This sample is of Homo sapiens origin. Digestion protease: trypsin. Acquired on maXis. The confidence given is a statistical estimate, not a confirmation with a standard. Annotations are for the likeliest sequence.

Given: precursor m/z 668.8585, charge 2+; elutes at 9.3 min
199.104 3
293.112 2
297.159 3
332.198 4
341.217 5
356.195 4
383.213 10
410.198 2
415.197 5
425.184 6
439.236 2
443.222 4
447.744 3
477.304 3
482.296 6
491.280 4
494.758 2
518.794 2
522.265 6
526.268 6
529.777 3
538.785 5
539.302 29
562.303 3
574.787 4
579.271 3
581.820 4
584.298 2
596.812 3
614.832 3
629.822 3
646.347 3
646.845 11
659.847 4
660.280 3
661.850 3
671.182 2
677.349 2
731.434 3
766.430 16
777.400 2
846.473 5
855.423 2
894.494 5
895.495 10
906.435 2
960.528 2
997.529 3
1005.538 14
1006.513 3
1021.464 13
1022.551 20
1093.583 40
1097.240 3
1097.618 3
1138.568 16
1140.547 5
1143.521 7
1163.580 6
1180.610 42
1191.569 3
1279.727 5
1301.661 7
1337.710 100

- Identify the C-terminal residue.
  Arginine, written R.

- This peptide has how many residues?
  Length: 12 residues.

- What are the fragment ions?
  y3+ (383.213); y5+ (539.302); y7+ (766.430); y8+ (894.494); y8++ (447.744); y9+ (1022.551); y10+ (1093.583); y11+ (1180.610); b4+ (443.222); b8+ (855.423); y8-NH3++ (439.236); y10-NH3++ (538.785); y11-NH3+ (1163.580); b3-H2O+ (297.159); parent-H2O++ (659.847)

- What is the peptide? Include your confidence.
  (+57.02)-VSAQQVQGVHAR - 0.85

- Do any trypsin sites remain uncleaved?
  It has none.

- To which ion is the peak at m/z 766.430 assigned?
  The identity of the m/z 766.430 peak is y7+: the last 7 residues (VQGVHAR), charge 1+.

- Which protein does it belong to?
  Secreted phosphoprotein 24 (SPP2, Q13103), residues 122 to 133.